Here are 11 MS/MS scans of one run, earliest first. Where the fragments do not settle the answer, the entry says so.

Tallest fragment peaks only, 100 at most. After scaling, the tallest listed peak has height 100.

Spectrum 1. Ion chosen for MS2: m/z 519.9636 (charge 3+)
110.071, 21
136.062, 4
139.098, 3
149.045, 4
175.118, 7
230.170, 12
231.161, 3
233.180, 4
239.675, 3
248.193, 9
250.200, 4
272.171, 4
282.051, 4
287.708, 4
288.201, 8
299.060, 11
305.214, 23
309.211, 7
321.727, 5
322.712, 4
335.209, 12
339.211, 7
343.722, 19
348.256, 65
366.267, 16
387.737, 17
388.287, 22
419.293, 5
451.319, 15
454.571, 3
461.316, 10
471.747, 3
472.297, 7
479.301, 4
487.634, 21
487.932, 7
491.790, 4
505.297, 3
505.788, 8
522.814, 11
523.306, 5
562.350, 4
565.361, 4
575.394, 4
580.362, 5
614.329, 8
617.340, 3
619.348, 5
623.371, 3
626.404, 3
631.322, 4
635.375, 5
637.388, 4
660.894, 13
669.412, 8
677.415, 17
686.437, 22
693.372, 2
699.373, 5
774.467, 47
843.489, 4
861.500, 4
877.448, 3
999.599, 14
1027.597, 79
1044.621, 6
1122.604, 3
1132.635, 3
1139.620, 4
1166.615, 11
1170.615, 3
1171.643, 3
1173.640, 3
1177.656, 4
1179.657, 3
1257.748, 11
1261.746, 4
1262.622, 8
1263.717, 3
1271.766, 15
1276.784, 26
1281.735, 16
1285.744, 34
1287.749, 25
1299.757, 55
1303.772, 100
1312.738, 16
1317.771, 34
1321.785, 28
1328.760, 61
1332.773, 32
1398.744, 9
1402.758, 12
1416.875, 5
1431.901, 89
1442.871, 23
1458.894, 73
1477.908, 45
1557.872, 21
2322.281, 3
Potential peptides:
1. (+304.21)-RRS(+79.97)PPEK(+304.21), 90%
Peaks accounted for: 231.161 -> b1^2, 305.214 -> tag ion, 309.211 -> b2^2, 339.211 -> y3^2, 343.722 -> b3-98^2, 387.737 -> y4^2, 451.319 -> y1, 461.316 -> b1, 505.297 -> b6-98^2, 562.350 -> y2-18, 580.362 -> y2, 677.415 -> y3, 686.437 -> b3-98, 774.467 -> y4, 843.489 -> y5-98, 1557.872 -> prec

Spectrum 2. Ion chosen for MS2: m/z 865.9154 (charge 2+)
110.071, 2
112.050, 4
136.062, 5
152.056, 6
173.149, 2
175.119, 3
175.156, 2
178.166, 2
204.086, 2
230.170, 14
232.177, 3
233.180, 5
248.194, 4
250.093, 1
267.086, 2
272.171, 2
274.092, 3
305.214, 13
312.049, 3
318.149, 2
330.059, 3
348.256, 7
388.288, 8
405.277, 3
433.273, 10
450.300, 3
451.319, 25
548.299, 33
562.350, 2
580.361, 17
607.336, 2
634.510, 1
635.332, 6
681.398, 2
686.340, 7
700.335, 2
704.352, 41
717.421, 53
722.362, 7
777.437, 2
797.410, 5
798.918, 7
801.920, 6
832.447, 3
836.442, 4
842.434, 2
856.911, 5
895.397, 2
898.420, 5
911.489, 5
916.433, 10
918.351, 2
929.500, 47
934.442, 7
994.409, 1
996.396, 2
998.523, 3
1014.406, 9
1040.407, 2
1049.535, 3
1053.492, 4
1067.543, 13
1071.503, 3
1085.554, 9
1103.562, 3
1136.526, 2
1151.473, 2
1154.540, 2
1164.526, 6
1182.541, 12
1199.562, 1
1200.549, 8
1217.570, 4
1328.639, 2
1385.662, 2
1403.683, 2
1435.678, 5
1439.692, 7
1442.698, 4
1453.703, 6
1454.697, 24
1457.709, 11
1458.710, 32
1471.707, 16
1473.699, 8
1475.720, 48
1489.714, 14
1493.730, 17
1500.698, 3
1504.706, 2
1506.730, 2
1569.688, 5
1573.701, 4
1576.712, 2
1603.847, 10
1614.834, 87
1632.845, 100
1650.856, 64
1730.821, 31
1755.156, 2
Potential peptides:
1. (+304.21)-QDSS(+79.97)PDHEK(+304.21), 99%
Peaks accounted for: 110.071 -> imm H, 305.214 -> tag ion, 405.277 -> a1, 433.273 -> b1, 451.319 -> y1, 548.299 -> b2, 562.350 -> y2-18, 580.361 -> y2, 607.336 -> a3, 635.332 -> b3, 704.352 -> b4-98, 717.421 -> y3, 832.447 -> y4, 856.911 -> prec-18^2, 911.489 -> y5-18, 916.433 -> b6-98, 929.500 -> y5, 996.396 -> b6-18, 998.523 -> y6-98, 1014.406 -> b6, 1053.492 -> b7-98, 1085.554 -> y7-98, 1151.473 -> b7, 1182.541 -> b8-98, 1730.821 -> prec

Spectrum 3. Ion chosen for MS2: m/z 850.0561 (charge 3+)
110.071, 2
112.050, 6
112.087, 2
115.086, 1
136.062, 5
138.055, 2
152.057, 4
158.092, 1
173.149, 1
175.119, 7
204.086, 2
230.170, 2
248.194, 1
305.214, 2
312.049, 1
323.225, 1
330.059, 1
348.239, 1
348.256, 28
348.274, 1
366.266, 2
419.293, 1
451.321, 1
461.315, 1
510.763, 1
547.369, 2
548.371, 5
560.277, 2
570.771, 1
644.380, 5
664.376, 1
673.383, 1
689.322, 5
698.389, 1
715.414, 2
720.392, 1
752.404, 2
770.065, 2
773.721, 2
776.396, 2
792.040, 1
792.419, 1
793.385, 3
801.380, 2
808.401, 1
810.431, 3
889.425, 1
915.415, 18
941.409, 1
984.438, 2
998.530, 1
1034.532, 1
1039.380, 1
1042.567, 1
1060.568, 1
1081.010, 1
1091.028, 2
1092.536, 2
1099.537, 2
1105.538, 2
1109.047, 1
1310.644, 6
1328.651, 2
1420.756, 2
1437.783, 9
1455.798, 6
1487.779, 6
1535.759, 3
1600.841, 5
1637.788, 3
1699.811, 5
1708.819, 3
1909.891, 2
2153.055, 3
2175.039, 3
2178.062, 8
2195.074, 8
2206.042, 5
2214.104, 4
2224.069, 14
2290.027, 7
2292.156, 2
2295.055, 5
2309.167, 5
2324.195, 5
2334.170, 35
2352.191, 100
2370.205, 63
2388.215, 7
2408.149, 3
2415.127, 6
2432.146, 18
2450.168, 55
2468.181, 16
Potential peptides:
1. (+304.21)-RNS(+79.97)APTEGLRS(+79.97)PEEQQER, 90%
Peaks accounted for: 112.087 -> imm R-17, 158.092 -> y1-17, 175.119 -> y1, 305.214 -> tag ion, 461.315 -> b1, 547.369 -> a2, 560.277 -> y4, 570.771 -> b7^2, 644.380 -> b3-98, 689.322 -> y5, 715.414 -> b4-98, 915.415 -> y7, 984.438 -> y8-98, 1042.567 -> b7-98, 1310.644 -> b9, 1535.759 -> b11-98, 1637.788 -> y14-98, 1708.819 -> y15-98

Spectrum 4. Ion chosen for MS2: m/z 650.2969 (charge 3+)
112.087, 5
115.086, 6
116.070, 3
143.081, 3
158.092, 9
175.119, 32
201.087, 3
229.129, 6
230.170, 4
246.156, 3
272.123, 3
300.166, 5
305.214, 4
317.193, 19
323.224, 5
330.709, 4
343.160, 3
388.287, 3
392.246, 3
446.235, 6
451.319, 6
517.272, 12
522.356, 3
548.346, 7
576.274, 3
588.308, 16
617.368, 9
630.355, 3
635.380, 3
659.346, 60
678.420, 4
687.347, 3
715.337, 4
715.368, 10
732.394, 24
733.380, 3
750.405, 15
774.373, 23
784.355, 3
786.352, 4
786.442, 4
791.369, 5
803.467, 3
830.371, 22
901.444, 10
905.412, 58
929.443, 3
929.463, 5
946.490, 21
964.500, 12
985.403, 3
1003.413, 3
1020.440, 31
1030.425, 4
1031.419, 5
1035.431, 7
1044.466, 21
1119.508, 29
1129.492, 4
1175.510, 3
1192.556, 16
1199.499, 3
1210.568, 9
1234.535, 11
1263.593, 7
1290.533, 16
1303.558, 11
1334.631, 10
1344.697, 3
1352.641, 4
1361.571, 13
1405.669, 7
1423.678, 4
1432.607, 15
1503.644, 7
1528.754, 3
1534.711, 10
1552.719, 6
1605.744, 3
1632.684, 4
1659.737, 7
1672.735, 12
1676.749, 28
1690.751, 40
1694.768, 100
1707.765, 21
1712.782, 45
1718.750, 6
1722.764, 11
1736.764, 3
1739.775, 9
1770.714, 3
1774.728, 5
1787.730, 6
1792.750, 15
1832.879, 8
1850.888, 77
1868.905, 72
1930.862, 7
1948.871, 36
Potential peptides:
1. (+304.21)-SRS(+79.97)DVDMDAAAEAAR, 99%
Peaks accounted for: 112.087 -> imm R-17, 115.086 -> int AA-28, 143.081 -> int AA, 158.092 -> y1-17, 175.119 -> y1, 201.087 -> int AE, 229.129 -> y2-17, 246.156 -> y2, 272.123 -> int AAE, 300.166 -> y3-17, 305.214 -> tag ion, 317.193 -> y3, 343.160 -> int AAAE, 392.246 -> b1, 446.235 -> y4, 517.272 -> y5, 548.346 -> b2, 588.308 -> y6, 617.368 -> b3-98, 659.346 -> y7, 687.347 -> a3, 732.394 -> b4-98, 774.373 -> y8, 830.371 -> b4, 901.444 -> a5, 905.412 -> y9, 929.443 -> b5, 946.490 -> b6-98, 1003.413 -> y10-17, 1020.440 -> y10, 1044.466 -> b6, 1119.508 -> y11, 1175.510 -> b7, 1192.556 -> b8-98, 1234.535 -> y12, 1263.593 -> b9-98, 1290.533 -> b8, 1303.558 -> y13-98, 1334.631 -> b10-98, 1361.571 -> b9, 1405.669 -> b11-98, 1432.607 -> b10, 1503.644 -> b11, 1534.711 -> b12-98, 1605.744 -> b13-98, 1632.684 -> b12, 1948.871 -> prec

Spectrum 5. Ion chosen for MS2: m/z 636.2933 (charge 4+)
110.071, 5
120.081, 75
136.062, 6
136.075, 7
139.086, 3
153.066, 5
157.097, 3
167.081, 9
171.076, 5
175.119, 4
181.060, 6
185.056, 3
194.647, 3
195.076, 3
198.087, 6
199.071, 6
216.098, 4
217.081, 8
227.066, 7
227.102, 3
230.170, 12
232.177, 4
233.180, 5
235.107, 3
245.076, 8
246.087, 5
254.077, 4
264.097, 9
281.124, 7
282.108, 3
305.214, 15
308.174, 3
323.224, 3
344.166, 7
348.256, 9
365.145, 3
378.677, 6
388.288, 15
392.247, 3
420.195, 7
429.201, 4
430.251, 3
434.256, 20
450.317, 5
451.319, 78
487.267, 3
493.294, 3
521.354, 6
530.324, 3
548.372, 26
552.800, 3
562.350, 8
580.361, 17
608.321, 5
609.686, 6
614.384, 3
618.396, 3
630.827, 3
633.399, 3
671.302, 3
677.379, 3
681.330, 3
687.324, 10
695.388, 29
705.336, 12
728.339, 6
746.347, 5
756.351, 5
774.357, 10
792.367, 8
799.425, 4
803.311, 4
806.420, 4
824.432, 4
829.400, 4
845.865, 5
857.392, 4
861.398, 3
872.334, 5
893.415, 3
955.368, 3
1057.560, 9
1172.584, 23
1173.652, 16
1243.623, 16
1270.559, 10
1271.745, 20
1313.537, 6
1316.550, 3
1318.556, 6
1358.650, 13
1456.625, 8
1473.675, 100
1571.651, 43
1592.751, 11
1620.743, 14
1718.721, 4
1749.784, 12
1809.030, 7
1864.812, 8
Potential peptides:
1. (+304.21)-ATRPEES(+79.97)DADDFEDEK(+304.21), 99%
Peaks accounted for: 120.081 -> imm F, 217.081 -> int ED-28, 227.066 -> int ED-18, 227.102 -> int PE, 245.076 -> int ED, 305.214 -> tag ion, 348.256 -> a1, 430.251 -> b5^2, 451.319 -> y1, 562.350 -> y2-18, 580.361 -> y2, 633.399 -> b3, 671.302 -> b9^2, 677.379 -> y3-18, 695.388 -> y3, 806.420 -> y4-18, 824.432 -> y4, 1057.560 -> b7-98, 1172.584 -> b8-98, 1243.623 -> b9-98, 1270.559 -> b8, 1358.650 -> b10-98, 1456.625 -> b10, 1473.675 -> b11-98, 1571.651 -> b11, 1620.743 -> b12-98, 1718.721 -> b12, 1749.784 -> b13-98, 1864.812 -> b14-98

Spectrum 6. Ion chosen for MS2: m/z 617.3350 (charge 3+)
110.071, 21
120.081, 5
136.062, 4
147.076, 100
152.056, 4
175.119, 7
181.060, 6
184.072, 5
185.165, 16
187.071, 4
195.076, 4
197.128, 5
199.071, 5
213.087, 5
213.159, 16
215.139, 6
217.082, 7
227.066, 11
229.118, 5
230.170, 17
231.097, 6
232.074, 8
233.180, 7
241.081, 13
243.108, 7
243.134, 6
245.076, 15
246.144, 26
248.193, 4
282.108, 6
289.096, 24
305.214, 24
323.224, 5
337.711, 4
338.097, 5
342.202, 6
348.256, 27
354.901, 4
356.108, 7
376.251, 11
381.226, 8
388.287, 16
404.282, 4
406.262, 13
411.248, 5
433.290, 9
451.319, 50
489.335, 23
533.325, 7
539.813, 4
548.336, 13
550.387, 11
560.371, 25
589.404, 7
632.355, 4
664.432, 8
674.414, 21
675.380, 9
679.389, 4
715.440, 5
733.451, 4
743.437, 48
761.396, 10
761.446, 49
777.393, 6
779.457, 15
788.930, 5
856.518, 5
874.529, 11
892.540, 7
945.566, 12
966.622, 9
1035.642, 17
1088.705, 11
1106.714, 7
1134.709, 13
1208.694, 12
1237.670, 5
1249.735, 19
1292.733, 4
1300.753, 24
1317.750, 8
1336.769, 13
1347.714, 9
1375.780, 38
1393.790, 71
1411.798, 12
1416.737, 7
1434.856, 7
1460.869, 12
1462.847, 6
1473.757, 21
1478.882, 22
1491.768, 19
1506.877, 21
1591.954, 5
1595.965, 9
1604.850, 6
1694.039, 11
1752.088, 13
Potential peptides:
1. (+304.21)-K(+304.21)QTS(+79.97)VDSGIVQ, 98%
Peaks accounted for: 147.076 -> y1, 229.118 -> y2-17, 246.144 -> y2, 305.214 -> tag ion, 342.202 -> y3-17, 433.290 -> b2^2, 966.622 -> b3, 1035.642 -> b4-98, 1134.709 -> b5-98, 1249.735 -> b6-98, 1336.769 -> b7-98, 1347.714 -> b6, 1393.790 -> b8-98, 1416.737 -> b7-18, 1473.757 -> b8-18, 1491.768 -> b8, 1506.877 -> b9-98, 1604.850 -> b9

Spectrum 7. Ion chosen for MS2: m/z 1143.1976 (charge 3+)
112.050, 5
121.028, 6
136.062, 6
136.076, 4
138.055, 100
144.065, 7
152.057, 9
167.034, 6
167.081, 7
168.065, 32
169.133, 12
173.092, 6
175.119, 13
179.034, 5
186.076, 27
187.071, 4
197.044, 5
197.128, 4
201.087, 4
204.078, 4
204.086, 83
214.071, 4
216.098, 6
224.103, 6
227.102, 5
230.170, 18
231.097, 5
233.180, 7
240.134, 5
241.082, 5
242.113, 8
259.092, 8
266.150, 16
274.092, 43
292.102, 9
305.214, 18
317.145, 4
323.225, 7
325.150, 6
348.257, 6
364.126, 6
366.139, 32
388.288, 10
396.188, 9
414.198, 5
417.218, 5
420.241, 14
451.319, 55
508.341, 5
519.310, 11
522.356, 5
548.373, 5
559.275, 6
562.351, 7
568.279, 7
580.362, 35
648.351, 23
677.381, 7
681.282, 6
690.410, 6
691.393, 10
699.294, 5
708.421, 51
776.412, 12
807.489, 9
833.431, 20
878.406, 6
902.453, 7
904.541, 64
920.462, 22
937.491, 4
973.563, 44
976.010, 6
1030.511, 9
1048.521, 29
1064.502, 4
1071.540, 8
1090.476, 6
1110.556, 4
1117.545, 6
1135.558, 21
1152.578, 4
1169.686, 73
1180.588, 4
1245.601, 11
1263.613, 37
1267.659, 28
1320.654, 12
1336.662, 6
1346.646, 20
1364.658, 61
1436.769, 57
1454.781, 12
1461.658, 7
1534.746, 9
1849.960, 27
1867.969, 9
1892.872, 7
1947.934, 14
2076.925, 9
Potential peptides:
1. (+304.21)-DVEAGGSQSQTPGSTAS(+79.97)SEPVS(+79.97)PVQEK(+304.21), 30%
2. (+304.21)-DVEAGGSQSQTPGSTASS(+79.97)EPVS(+79.97)PVQEK(+304.21), 30%
3. (+304.21)-DVEAGGSQSQTPGS(+79.97)TASSEPVS(+79.97)PVQEK(+304.21), 20%
4. (+304.21)-DVEAGGSQSQTPGST(+79.97)ASSEPVS(+79.97)PVQEK(+304.21), 10%
The doubt is over which residue is modified.
Peaks accounted for under the best match: 169.133 -> int PV-28, 173.092 -> int TA, 197.128 -> int PV, 201.087 -> int EA, 216.098 -> int SQ, 224.103 -> int PGS-18, 227.102 -> int EP, 242.113 -> int PGS, 305.214 -> tag ion, 317.145 -> int SQT, 364.126 -> int PVS(+79.97), 414.198 -> int SQTP, 420.241 -> b1, 451.319 -> y1, 519.310 -> b2, 562.351 -> y2-18, 580.362 -> y2, 648.351 -> b3, 690.410 -> y3-18, 691.393 -> y3-17, 708.421 -> y3, 776.412 -> b5, 807.489 -> y4, 833.431 -> b6, 902.453 -> b7-18, 904.541 -> y5, 920.462 -> b7, 973.563 -> y6-98, 1030.511 -> b8-18, 1048.521 -> b8, 1071.540 -> y6, 1117.545 -> b9-18, 1135.558 -> b9, 1169.686 -> y8-98, 1245.601 -> b10-18, 1263.613 -> b10, 1267.659 -> y8, 1336.662 -> a11, 1346.646 -> b11-18, 1364.658 -> b11

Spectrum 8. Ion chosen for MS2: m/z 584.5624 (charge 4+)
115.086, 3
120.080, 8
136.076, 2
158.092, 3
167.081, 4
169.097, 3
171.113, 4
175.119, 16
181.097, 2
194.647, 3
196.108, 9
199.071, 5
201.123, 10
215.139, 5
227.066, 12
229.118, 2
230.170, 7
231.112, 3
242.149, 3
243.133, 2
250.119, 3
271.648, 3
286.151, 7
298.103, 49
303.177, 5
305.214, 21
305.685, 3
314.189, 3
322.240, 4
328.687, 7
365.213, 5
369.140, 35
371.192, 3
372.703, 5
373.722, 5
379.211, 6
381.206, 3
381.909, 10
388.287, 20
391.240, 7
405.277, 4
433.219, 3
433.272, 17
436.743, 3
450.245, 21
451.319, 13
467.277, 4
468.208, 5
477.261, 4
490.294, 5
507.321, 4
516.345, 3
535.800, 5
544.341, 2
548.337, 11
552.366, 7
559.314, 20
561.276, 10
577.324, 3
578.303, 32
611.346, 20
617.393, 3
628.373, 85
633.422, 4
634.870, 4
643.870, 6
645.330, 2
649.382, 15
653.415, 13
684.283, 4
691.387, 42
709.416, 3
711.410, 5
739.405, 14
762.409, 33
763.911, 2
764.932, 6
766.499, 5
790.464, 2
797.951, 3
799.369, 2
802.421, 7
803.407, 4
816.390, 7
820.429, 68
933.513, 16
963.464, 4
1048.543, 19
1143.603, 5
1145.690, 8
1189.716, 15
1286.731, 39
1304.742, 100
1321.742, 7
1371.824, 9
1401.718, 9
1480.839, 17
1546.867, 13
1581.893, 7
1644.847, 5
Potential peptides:
1. (+304.21)-QGS(+79.97)PTK(+304.21)DIELQFQR, 95%
Peaks accounted for: 120.080 -> imm F, 158.092 -> y1-17, 175.119 -> y1, 201.123 -> int DI-28, 215.139 -> int IE-28, 229.118 -> int DI, 242.149 -> int LQ, 243.133 -> int IE, 286.151 -> y2-17, 303.177 -> y2, 305.214 -> tag ion, 371.192 -> int ELQ, 405.277 -> a1, 433.219 -> y3-17, 433.272 -> b1, 450.245 -> y3, 490.294 -> b2, 548.337 -> int K(+304.21)D, 559.314 -> b3-98, 561.276 -> y4-17, 578.303 -> y4, 649.382 -> int TK(+304.21)D, 691.387 -> y5, 709.416 -> b8-98^2, 790.464 -> int K(+304.21)DIE, 802.421 -> y6-18, 803.407 -> y6-17, 820.429 -> y6, 933.513 -> y7, 1048.543 -> y8, 1189.716 -> b6-98, 1304.742 -> b7-98, 1480.839 -> y9, 1546.867 -> b9-98, 1581.893 -> y10, 1644.847 -> b9

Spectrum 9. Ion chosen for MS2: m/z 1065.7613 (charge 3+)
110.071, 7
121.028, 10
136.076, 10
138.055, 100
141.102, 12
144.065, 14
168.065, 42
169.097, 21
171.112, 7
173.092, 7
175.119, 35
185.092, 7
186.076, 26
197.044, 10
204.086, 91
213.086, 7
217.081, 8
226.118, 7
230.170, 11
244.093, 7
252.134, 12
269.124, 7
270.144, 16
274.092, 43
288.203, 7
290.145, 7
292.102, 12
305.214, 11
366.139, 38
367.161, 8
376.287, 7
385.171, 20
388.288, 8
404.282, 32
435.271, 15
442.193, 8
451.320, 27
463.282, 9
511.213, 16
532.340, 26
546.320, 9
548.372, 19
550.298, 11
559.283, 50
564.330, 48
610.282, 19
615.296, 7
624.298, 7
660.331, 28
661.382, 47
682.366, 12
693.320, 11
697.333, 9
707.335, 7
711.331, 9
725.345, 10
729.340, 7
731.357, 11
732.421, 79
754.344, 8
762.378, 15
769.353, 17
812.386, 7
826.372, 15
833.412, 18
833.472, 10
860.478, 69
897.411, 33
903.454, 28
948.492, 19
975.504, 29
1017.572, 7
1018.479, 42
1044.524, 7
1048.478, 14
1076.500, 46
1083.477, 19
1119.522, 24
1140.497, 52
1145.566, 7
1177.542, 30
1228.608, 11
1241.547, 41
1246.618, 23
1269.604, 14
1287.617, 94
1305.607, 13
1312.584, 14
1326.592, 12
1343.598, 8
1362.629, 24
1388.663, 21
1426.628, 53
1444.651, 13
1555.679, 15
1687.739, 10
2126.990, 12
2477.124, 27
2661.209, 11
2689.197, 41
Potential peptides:
1. (+304.21)-VQEAQDS(+79.97)DS(+79.97)DTEGGATGGEAEM(+15.99)DFLR, 65%
2. (+304.21)-VQEAQDS(+79.97)DSDT(+79.97)EGGATGGEAEM(+15.99)DFLR, 20%
3. (+304.21)-VQEAQDSDS(+79.97)DT(+79.97)EGGATGGEAEM(+15.99)DFLR, 10%
The doubt is over which residue is modified.
Peaks accounted for under the best match: 175.119 -> y1, 244.093 -> int EGG, 288.203 -> y2, 305.214 -> tag ion, 376.287 -> a1, 404.282 -> b1, 435.271 -> y3, 532.340 -> b2, 550.298 -> y4, 661.382 -> b3, 697.333 -> y5, 732.421 -> b4, 762.378 -> y6-64, 826.372 -> y6, 833.412 -> y7-64, 860.478 -> b5, 897.411 -> y7, 975.504 -> b6, 1044.524 -> b7-98, 1076.500 -> y10-64, 1083.477 -> y9, 1140.497 -> y10, 1177.542 -> y11-64, 1241.547 -> y11, 1305.607 -> y13-64, 1312.584 -> y12, 1362.629 -> y14-64, 1426.628 -> y14, 1555.679 -> y15

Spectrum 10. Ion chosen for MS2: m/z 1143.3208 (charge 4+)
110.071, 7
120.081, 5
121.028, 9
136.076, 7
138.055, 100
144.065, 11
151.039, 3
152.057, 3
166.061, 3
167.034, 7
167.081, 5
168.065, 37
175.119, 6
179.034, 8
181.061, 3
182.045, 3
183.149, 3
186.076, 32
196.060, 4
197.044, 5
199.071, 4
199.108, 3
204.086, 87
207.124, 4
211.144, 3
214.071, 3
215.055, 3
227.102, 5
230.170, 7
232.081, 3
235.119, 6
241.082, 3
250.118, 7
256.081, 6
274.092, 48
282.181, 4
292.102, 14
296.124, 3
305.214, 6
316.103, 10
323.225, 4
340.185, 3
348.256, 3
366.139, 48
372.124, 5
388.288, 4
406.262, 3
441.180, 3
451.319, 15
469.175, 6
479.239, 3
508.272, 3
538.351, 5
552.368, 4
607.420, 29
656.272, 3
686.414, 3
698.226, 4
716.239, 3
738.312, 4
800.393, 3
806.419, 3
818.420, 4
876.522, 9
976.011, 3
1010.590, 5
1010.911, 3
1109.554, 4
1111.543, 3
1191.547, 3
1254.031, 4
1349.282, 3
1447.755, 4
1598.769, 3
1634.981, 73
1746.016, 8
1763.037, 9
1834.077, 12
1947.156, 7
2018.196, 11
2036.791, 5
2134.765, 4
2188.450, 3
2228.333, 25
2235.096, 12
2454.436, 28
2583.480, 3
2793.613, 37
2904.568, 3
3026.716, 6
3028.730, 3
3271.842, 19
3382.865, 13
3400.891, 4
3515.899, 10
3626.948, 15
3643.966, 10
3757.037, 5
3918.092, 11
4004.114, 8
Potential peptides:
1. (+42.01)-MES(+79.97)PSC(+57.02)IQDEPFPHPLEPEPIALAQPGATK(+304.21)PGDK(+304.21)R, 95%
Peaks accounted for: 110.071 -> imm H, 120.081 -> imm F, 175.119 -> y1, 282.181 -> int PIA, 305.214 -> tag ion, 340.185 -> int PLE, 372.124 -> b3-98, 469.175 -> b4-98, 479.239 -> int PFPH, 508.272 -> int PEPIA, 607.420 -> y2, 716.239 -> b6-98, 876.522 -> y5, 1634.981 -> y10, 1746.016 -> y11-17, 1763.037 -> y11, 1834.077 -> y12, 1947.156 -> y13, 2018.196 -> y14, 2228.333 -> y16, 2454.436 -> y18, 2583.480 -> y19, 2793.613 -> y21, 3271.842 -> y25, 3382.865 -> y26-18, 3400.891 -> y26, 3515.899 -> y27, 3626.948 -> y28-17, 3643.966 -> y28, 3757.037 -> y29, 4004.114 -> y31

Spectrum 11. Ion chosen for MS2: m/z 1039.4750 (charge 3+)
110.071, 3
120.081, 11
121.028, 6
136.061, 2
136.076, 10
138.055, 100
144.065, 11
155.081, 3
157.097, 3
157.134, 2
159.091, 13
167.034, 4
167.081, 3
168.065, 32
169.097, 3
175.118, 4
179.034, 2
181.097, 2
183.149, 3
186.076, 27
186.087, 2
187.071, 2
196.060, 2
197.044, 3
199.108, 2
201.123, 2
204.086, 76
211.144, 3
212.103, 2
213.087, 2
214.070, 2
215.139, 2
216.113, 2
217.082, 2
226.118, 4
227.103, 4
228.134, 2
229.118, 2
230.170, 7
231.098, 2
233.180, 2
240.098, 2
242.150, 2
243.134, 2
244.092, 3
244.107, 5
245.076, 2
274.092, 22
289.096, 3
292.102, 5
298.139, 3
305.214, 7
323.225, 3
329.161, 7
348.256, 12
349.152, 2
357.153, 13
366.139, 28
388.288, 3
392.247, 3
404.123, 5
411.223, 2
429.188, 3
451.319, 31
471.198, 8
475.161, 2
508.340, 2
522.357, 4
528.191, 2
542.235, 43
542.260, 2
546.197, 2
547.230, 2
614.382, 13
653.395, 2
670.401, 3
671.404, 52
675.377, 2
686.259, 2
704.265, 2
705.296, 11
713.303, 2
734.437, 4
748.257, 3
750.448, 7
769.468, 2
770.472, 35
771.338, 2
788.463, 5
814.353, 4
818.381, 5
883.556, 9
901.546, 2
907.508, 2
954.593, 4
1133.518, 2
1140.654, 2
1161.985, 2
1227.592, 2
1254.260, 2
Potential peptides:
1. (+42.01)-AGWNAYIDSLMADGT(+79.97)C(+57.02)QDAAIVGYK(+304.21), 70%
2. (+42.01)-AGWNAYIDS(+79.97)LMADGTC(+57.02)QDAAIVGYK(+304.21), 25%
The doubt is over which residue is modified.
Peaks accounted for under the best match: 136.076 -> imm Y, 159.091 -> imm W, 244.092 -> int ADG, 305.214 -> tag ion, 329.161 -> a3, 349.152 -> int NAY, 357.153 -> b3, 404.123 -> int C(+57.02)QD, 429.188 -> int GWNA, 451.319 -> y1, 471.198 -> b4, 475.161 -> int C(+57.02)QDA, 542.235 -> b5, 614.382 -> y2, 653.395 -> y3-18, 671.404 -> y3, 705.296 -> b6, 770.472 -> y4, 818.381 -> b7, 883.556 -> y5, 954.593 -> y6, 1133.518 -> b10, 1140.654 -> y8

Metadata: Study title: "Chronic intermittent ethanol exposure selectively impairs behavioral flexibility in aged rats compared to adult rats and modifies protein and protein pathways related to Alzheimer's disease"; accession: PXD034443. Species sampled: Rattus norvegicus. Digestion was done with trypsin. For these measurements the instrument was Q Exactive HF.